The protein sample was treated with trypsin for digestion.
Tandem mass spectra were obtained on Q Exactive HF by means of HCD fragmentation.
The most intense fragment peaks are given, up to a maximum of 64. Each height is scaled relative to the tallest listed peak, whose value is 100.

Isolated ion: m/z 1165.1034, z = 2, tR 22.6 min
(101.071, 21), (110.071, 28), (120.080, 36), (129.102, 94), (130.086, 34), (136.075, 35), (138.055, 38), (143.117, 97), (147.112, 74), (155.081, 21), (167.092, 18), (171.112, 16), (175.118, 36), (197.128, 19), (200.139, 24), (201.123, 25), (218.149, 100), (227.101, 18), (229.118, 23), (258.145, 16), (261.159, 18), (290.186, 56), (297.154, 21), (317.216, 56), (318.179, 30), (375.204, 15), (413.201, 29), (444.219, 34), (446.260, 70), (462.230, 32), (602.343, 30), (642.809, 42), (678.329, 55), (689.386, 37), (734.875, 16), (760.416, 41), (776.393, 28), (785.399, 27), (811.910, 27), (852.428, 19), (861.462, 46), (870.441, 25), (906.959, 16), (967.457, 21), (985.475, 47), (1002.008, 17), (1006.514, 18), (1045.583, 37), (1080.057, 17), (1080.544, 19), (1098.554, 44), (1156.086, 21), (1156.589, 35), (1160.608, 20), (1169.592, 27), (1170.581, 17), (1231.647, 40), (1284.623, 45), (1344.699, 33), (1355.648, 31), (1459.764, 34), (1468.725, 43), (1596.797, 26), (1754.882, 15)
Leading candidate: (+57.02)-LFGSIGTHDIADALTASGVEVAK
Est. probability: 0.75
Alternatives: something unlisted (0.25)
Measured neutral mass: 2328.192 Da
Fragment ions:
  110.071 imm. H
  120.080 imm. F
  129.102 y1-H2O
  130.086 y1-NH3
  143.117 a1
  147.112 y1
  171.112 b1
  200.139 y2-H2O
  201.123 y2-NH3
  218.149 y2
  229.118 int DI
  258.145 int GSI
  290.186 a2
  317.216 y3
  318.179 b2
  375.204 b3
  444.219 b4-H2O
  446.260 y4
  462.230 b4
  602.343 y6
  642.809 b12 2+
  678.329 b13 2+
  689.386 y7
  734.875 b14 2+
  760.416 y8
  776.393 b15-H2O 2+
  785.399 b15 2+
  811.910 b16-H2O 2+
  852.428 b8-H2O
  861.462 y9
  870.441 b8
  967.457 b9-H2O
  985.475 b9
  1006.514 y21 2+
  1045.583 y11
  1080.057 y22 2+
  1080.544 b10-H2O
  1098.554 b10
  1156.086 precursor-H2O 2+
  1156.589 precursor-NH3 2+
  1160.608 y12
  1169.592 b11
  1231.647 y13
  1284.623 b12
  1355.648 b13
  1459.764 y15
  1468.725 b14
  1596.797 y16
  1754.882 y18